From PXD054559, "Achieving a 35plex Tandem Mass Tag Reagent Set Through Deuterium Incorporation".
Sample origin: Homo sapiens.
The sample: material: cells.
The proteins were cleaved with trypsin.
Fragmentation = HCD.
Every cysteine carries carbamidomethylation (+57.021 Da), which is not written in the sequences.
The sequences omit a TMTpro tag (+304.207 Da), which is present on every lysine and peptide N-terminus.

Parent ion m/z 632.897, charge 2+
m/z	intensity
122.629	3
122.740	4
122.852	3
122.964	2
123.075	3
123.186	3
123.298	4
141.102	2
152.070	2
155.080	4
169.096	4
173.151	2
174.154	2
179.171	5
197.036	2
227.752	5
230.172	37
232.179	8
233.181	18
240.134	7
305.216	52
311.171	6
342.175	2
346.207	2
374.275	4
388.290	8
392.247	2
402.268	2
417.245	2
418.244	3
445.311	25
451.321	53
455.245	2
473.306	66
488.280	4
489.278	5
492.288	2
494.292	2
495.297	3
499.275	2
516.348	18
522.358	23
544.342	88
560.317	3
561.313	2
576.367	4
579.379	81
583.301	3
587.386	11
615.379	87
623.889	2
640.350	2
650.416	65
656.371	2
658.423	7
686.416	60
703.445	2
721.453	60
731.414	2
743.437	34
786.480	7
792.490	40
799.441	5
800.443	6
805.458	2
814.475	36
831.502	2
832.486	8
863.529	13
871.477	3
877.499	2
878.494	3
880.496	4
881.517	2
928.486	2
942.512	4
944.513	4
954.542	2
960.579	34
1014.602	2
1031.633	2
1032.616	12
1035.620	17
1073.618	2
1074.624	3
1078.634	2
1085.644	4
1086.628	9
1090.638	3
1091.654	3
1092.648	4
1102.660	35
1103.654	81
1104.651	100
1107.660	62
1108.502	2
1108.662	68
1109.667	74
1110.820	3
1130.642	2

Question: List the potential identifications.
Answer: PAAAAGAK (confidence 90%)

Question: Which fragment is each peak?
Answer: 305.216 is tag ion; 374.275 is a1; 402.268 is b1; 445.311 is a2; 451.321 is y1; 473.306 is b2; 516.348 is a3; 522.358 is y2; 544.342 is b3; 579.379 is y3; 587.386 is a4; 615.379 is b4; 623.889 is precursor-H2O++; 650.416 is y4; 658.423 is a5; 686.416 is b5; 721.453 is y5; 743.437 is b6; 786.480 is a7; 792.490 is y6; 814.475 is b7; 863.529 is y7